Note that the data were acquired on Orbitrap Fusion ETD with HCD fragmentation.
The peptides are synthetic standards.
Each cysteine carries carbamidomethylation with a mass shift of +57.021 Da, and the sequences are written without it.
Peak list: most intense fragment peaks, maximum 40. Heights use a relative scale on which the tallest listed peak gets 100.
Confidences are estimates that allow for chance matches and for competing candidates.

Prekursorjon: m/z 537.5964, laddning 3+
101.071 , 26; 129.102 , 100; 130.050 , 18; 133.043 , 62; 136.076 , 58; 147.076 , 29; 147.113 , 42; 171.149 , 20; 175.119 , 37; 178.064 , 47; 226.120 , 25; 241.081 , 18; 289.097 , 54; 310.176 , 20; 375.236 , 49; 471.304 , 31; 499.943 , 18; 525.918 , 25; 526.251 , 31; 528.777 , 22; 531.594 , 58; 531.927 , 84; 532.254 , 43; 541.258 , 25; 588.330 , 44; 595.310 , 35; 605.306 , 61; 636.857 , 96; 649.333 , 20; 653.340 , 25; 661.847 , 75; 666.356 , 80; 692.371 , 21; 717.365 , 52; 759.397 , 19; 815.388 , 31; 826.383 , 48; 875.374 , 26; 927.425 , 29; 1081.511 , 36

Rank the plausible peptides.
CQLKGPTCQYSLR [0.99]

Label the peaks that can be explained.
* 175.119 = y1
* 375.236 = y3
* 666.356 = y5
* 826.383 = y6
* 927.425 = y7
* 1081.511 = y9
* 541.258 = y9++
* 605.306 = y10++
* 661.847 = y11++
* 289.097 = b2
* 649.333 = y5-NH3
* 532.254 = y9-H2O++
* 653.340 = y11-NH3++
* 717.365 = y12-NH3++
* 133.043 = a1
* 531.594 = prec-H2O+++
* 531.927 = prec-NH3+++
* 101.071 = imm. Q
* 136.076 = imm. Y

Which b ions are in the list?
b2.

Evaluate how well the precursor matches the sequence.
The theoretical m/z is 537.5974, which gives an error of -1.9 ppm.